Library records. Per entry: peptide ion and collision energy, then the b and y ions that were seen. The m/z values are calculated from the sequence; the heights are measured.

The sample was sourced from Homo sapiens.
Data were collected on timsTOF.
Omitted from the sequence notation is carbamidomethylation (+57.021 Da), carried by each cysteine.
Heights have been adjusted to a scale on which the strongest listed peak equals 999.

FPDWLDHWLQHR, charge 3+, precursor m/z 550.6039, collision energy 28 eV
BEGIN PEAKS
245.128 : 914 "b2"
360.155 : 210 "b3"
370.204 : 556 "y5++"
438.733 : 437 "y6++"
440.236 : 460 "y3"
496.246 : 999 "y7++"
552.789 : 596 "y8++"
553.320 : 329 "y4"
645.828 : 704 "y9++"
703.342 : 471 "y10++"
739.400 : 255 "y5"
751.868 : 363 "y11++"
876.459 : 460 "y6"
911.405 : 221 "b7"
991.486 : 545 "y7"
1104.570 : 500 "y8"
END PEAKS

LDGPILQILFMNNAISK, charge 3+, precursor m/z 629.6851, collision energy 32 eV
BEGIN PEAKS
496.277 : 252 "b5"
646.352 : 737 "y6"
696.389 : 807 "y12++"
737.419 : 999 "b7"
777.392 : 313 "y7"
963.587 : 373 "b9"
END PEAKS

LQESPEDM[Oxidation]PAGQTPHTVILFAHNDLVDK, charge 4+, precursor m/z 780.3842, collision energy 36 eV
BEGIN PEAKS
242.150 : 732 "b2"
361.208 : 521 "y3"
371.193 : 602 "b3"
458.225 : 980 "b4"
474.292 : 397 "y4"
684.320 : 453 "b6"
703.362 : 192 "y6"
799.347 : 310 "b7"
811.438 : 571 "y14++"
840.421 : 372 "y7"
910.489 : 999 "y16++"
911.458 : 329 "y8"
946.382 : 385 "b8"
974.459 : 385 "b18++"
1003.029 : 763 "y18++"
1058.526 : 484 "y9"
1087.074 : 310 "y20++"
1160.591 : 348 "y21++"
1171.611 : 267 "y10"
1218.105 : 484 "y22++"
1284.695 : 515 "y11"
1621.870 : 273 "y14"
END PEAKS